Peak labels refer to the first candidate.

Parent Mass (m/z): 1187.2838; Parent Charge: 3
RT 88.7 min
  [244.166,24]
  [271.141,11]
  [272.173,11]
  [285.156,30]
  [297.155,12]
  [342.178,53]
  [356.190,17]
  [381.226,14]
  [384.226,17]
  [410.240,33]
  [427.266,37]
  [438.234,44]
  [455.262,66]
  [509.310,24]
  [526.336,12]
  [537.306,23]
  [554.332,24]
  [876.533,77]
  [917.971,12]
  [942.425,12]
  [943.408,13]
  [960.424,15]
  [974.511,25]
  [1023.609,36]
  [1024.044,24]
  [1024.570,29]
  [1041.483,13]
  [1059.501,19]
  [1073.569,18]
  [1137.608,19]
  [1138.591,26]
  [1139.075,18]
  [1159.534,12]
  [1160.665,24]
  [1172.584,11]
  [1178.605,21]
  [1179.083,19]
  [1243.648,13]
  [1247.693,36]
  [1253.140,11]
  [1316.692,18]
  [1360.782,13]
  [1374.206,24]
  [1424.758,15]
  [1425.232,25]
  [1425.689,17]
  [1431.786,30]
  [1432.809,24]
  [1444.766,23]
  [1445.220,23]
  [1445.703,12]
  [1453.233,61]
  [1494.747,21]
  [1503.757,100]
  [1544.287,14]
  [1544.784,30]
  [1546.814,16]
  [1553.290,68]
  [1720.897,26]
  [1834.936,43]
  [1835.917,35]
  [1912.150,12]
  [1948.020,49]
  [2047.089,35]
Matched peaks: [(244.166, "y2"), (271.141, "VGN internal"), (285.156, "GNI internal"), (342.178, "b4"), (381.226, "y3"), (384.226, "VGNI internal"), (427.266, "a5"), (438.234, "b5-NH3"), (455.262, "b5"), (526.336, "a6"), (537.306, "b6-NH3"), (554.332, "b6"), (876.533, "y8"), (917.971, "y16++"), (974.511, "y17++"), (1023.609, "y9"), (1024.044, "y18++"), (1073.569, "y19++"), (1137.608, "y20++"), (1160.665, "y10"), (1243.648, "y22-NH3++"), (1247.693, "y11"), (1316.692, "y23++"), (1360.782, "y12"), (1374.206, "y24++"), (1453.233, "y26++"), (1494.747, "y27-H2O++"), (1503.757, "y27++"), (1544.287, "y28-H2O++"), (1544.784, "y28-NH3++"), (1553.290, "y28++"), (1720.897, "y15"), (1834.936, "y16"), (1948.020, "y17"), (2047.089, "y18")]
Match: AVGNIVTGTDEQTQVVLNC(pam)DALSHFPALLTHPK [high, 99%]
PTMs: propionamide on C19 | Chemical formula: C156H251N43O50S | Intensity explained: 68% | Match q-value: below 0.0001 | Source protein: Importin subunit alpha-3 (KPNA4, O00629) | Position in protein: 307-339 | Taxon: Homo sapiens | Precursor neutral mass: 3558.830 Da

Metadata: This one is from Homo sapiens. Peptides were produced with trypsin as the protease. Acquisition: HCD on Q Exactive HF.